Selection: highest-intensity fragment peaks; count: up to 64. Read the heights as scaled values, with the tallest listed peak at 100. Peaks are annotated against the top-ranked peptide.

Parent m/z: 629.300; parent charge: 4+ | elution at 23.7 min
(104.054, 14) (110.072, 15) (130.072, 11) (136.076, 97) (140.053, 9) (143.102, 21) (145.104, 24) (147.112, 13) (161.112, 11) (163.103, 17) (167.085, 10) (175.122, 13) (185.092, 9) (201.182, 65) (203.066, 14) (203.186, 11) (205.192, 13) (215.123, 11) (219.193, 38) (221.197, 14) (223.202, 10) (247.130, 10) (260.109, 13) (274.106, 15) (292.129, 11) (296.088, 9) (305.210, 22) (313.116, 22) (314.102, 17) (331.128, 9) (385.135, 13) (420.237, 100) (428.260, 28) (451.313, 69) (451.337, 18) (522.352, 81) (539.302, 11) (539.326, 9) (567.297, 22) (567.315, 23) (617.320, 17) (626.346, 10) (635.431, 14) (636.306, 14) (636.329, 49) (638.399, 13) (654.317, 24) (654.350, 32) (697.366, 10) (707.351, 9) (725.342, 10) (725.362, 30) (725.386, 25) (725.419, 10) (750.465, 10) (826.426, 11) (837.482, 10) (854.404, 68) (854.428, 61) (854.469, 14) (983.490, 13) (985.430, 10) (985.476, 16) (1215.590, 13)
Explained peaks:
104.054 Imm-M
136.076 Imm-Y
203.066 SD internal
260.109 MQ internal
274.106 SDA internal
292.129 YQ internal
313.116 QSD-H2O internal
331.128 QSD internal
420.237 b1
451.313 y1
522.352 y2
567.315 b2
626.346 a3
635.431 y3
636.329 b3-H2O
654.350 b3
725.386 b4
750.465 y4
826.426 a5
854.428 b5
985.476 b6
Proposed sequence: (+304.21)-DFSAEMQSDAYQSDIAK(+304.21), 0.99
Calculated mass: 2513.2205 Da
Bonds covered: 10 of 16
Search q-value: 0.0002
Taxon: Arachis hypogaea
Precursor neutral mass: 2513.171 Da
Order taken from the database: Q7-S13

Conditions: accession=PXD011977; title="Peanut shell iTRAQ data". Sample organism: Arachis hypogaea. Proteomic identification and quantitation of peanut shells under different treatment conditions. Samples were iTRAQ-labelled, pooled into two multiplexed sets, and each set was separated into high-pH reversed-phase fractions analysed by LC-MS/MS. Conditions of this sample: run type: fraction series; material: shell; extract: high-pH reversed-phase peptide fraction; itraq channels: mixed treatment conditions. The sample was digested using trypsin. The measurements were made on TripleTOF 5600.